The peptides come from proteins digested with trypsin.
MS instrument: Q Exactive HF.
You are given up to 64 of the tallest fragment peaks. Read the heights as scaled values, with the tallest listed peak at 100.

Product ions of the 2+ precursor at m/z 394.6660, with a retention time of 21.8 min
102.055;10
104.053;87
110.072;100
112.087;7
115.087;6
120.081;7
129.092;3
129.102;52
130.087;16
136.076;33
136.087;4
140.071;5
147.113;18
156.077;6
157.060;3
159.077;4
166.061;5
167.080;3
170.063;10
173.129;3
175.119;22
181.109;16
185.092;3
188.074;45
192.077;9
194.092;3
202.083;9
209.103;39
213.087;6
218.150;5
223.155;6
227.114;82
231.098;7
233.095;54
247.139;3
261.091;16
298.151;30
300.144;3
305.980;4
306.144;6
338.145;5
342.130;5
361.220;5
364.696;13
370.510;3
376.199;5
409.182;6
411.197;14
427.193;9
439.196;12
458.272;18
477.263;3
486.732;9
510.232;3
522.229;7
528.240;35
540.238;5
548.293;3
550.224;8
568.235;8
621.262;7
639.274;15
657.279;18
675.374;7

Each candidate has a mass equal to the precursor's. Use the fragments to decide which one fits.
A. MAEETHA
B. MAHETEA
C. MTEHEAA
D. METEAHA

D
Matching b and y ions: 2 for A, 1 for B, 3 for C and 6 for D.

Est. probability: 99%
Peaks accounted for:
imm E	102.06
imm M	104.05
imm H	110.07
y2-H2O	209.10
internal ET-H2O	213.09
y2	227.11
internal ET	231.10
a2	233.10
b2	261.09
y3	298.15
internal EAH	338.15
y4-H2O	409.18
y4	427.19
internal TEAH	439.20
y5-H2O	510.23
y5	528.24
y6-H2O	639.27
y6	657.28